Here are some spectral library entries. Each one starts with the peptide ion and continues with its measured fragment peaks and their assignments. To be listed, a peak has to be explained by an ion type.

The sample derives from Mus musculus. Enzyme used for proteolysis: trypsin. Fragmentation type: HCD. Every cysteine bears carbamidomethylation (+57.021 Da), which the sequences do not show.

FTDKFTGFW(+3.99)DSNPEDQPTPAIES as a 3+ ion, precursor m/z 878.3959
101.071 ... 70 <immonium Q>
102.055 ... 155 <immonium E>
106.050 ... 383 <y1>
120.080 ... 319 <immonium F>
141.102 ... 134 <int. PA-CO>
169.097 ... 466 <int. PA>
171.112 ... 120 <int. PT-CO>
181.097 ... 63 <int. PT-H2O>
199.107 ... 171 <int. PT>
209.091 ... 49 <int. PE-H2O>
215.139 ... 70 <int. IE-CO>
217.081 ... 1000 <y2-H2O>
221.128 ... 76 <a2>
226.118 ... 47 <int. QP>
227.102 ... 117 <int. PE>
235.092 ... 195 <y2>
243.133 ... 188 <int. IE>
244.092 ... 50 <int. DQ>
244.128 ... 49 <int. DK>
249.123 ... 62 <b2>
282.181 ... 214 <int. PAI>
327.166 ... 44 <int. QPT>
330.166 ... 46 <y3-H2O>
342.129 ... 183 <int. PED>
348.176 ... 49 <y3>
367.197 ... 141 <int. PTPA>
383.228 ... 52 <int. TPAI>
411.223 ... 191 <int. PAIE>
442.192 ... 39 <int. DQPT>
470.187 ... 249 <int. PEDQ>
492.245 ... 63 <b4>
498.255 ... 65 <y5-H2O>
516.266 ... 227 <y5>
639.313 ... 98 <b5>
668.287 ... 90 <int. PEDQPT>
740.358 ... 114 <b6>
797.383 ... 77 <b7>
944.449 ... 153 <b8>
951.895 ... 58 <b16-NH3²⁺>
960.411 ... 53 <b16²⁺>
1134.523 ... 50 <b9>
1249.544 ... 52 <b10>
1432.621 ... 39 <b12-H2O>
1433.608 ... 44 <b12-NH3>
1450.626 ... 145 <b12>
1919.806 ... 39 <b16>
Confidence in the match: 0.90

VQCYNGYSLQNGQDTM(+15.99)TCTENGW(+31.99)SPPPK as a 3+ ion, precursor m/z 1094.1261
101.070 ... 84 <immonium Q>
133.042 ... 79 <immonium C(cam)>
136.075 ... 60 <immonium Y>
147.112 ... 39 <y1>
172.071 ... 32 <int. NG>
195.112 ... 45 <int. PP>
211.107 ... 76 <b2-NH3>
226.154 ... 33 <y2-H2O>
228.133 ... 287 <b2>
244.165 ... 202 <y2>
249.089 ... 64 <int. TM(+15.99)>
262.085 ... 35 <int. TC>
289.095 ... 42 <int. QC>
296.105 ... 66 <int. CY-CO>
300.129 ... 51 <int. QNG>
323.207 ... 34 <y3-H2O>
324.100 ... 55 <int. CY>
335.134 ... 41 <int. YNG>
341.217 ... 439 <y3>
388.163 ... 206 <b3>
420.259 ... 37 <y4-H2O>
438.143 ... 99 <int. CYN>
438.269 ... 1000 <y4>
495.164 ... 46 <int. CYNG>
525.301 ... 169 <y5>
551.227 ... 35 <b4>
648.242 ... 37 <b5-NH3>
665.269 ... 48 <b5>
705.264 ... 75 <b6-NH3>
722.290 ... 52 <b6>
726.347 ... 38 <y6-NH3>
743.374 ... 40 <y6>
800.391 ... 229 <y7>
857.359 ... 33 <a7>
868.328 ... 53 <b7-NH3>
885.353 ... 77 <b7>
914.434 ... 281 <y8>
954.374 ... 38 <b8-H2O>
955.365 ... 35 <b8-NH3>
1043.476 ... 201 <y9>
1085.469 ... 34 <b9>
1144.523 ... 268 <y10>
1195.527 ... 33 <b10-H2O>
1213.528 ... 32 <b10>
1304.553 ... 222 <y11>
1387.590 ... 43 <y12-H2O>
1405.600 ... 246 <y12>
1488.639 ... 37 <y13-CH4SO>
1552.637 ... 58 <y13>
1653.686 ... 36 <y14>
1768.710 ... 37 <y15>
Confidence in the match: 0.90